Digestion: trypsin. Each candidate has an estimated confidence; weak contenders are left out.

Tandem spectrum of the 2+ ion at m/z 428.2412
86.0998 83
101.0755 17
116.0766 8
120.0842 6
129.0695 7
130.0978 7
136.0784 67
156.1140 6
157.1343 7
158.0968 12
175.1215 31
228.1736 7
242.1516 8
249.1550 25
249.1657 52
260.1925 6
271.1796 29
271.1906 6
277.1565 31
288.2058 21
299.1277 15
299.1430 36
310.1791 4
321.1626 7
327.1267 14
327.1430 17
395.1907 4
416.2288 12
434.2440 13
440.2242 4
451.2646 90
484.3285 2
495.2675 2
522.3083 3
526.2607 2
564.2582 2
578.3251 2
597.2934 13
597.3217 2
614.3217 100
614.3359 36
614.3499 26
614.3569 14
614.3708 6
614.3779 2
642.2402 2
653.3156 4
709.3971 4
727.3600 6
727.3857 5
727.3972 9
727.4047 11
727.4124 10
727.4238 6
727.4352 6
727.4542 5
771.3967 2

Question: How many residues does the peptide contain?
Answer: 7 residues.

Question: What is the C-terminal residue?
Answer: It is arginine (R).

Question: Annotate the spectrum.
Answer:
86.10 immonium L/I
129.07 b2
136.08 immonium Y
158.10 y1-NH3
175.12 y1
242.15 b3
271.18 y2-NH3
288.21 y2
434.24 y3-NH3
440.22 internal LYY
451.26 y3
597.29 y4-NH3
614.34 y4
727.41 y5

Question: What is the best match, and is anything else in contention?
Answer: GALYYIR (99%)